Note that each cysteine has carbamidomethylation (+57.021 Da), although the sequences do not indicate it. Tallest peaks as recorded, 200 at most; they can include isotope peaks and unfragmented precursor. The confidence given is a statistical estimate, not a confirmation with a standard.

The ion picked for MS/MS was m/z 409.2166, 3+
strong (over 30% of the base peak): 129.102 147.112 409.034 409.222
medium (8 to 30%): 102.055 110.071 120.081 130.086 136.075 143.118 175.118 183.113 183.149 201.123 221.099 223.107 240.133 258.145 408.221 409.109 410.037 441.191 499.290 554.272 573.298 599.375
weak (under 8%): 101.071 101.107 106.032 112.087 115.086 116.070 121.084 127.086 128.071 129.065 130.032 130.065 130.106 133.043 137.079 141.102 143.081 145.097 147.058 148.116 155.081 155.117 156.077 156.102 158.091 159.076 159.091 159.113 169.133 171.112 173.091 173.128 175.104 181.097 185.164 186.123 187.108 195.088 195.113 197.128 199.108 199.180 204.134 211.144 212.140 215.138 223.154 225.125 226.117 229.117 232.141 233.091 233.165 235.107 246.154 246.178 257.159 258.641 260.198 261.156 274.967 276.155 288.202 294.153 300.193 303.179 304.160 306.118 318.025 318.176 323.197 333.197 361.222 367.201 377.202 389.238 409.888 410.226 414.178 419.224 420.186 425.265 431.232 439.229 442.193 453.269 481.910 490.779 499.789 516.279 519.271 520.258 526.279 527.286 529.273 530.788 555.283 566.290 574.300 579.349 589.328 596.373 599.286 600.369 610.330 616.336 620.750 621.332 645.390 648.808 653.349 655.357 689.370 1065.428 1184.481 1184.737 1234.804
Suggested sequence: HGVM[+15.9949]LVGPTGGGK - 99%
Monoisotopic mass: 1224.6285 Da | Error: -0.4 ppm | Cleavages seen: 11 of 12 | Residues whose order the peaks leave open: H1-G2
Ion assignments: 147.11 is y1; 204.13 is y2; 261.16 is y3; 318.18 is y4; 419.22 is y5; 516.28 is y6; 258.64 is y6++; 573.30 is y7; 195.09 is b2; 294.15 is b3; 441.19 is b4; 221.10 is b4++; 554.27 is b5; 653.35 is b6; 129.10 is y1-H2O; 130.09 is y1-NH3; 186.12 is y2-H2O; 187.11 is y2-NH3; 555.28 is y7-H2O; 526.28 is a5; 101.11 is Imm-K; 110.07 is Imm-H; 148.12 is y1 M+1; 442.19 is b4 M+1; 527.29 is a5 M+1; 574.30 is y7 M+1

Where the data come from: Sample: Homo sapiens. Digestion: trypsin. Peptide fragmentation: HCD.